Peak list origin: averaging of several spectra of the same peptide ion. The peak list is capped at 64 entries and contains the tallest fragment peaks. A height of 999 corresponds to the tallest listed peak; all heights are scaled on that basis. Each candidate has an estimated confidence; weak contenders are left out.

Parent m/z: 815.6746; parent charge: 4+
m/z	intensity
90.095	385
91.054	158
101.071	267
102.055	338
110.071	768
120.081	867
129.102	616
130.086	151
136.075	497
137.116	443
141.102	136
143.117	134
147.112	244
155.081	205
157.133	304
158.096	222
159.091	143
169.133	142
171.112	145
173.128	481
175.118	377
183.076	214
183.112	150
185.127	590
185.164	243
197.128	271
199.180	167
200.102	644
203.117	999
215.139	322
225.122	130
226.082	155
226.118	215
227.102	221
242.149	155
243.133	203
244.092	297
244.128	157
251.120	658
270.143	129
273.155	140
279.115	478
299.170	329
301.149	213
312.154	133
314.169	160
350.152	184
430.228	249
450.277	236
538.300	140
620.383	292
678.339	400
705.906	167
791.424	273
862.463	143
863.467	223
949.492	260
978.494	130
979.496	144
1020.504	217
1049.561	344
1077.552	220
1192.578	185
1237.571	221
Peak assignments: imm(Q) (101.07) | imm(E) (102.06) | y1 (175.12) | b2-NH3 (183.08) | b2 (200.10) | y4-NH3 2+ (244.13) | b3 (299.17) | y6 (678.34) | y7 (791.42) | y8 (862.46) | y9 (949.49) | y10 (1077.55) | y11 (1192.58)
Top hit: AQVINTN(deam)SLSLITQNNINKN(deam)QSALSSSIER
Confidence: 0.20
Could also be: AQVIN(deam)TNSLSLITQNNINKN(deam)QSALSSSIER - 0.15; AQVINTNSLSLITQN(deam)NINKN(deam)QSALSSSIER - 0.15; AQVINTNSLSLITQNN(deam)INKN(deam)QSALSSSIER - 0.15; anything else - 0.35
These differ only in where the modification sits.

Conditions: Derived from Escherichia coli. The peptide ions were fragmented by HCD.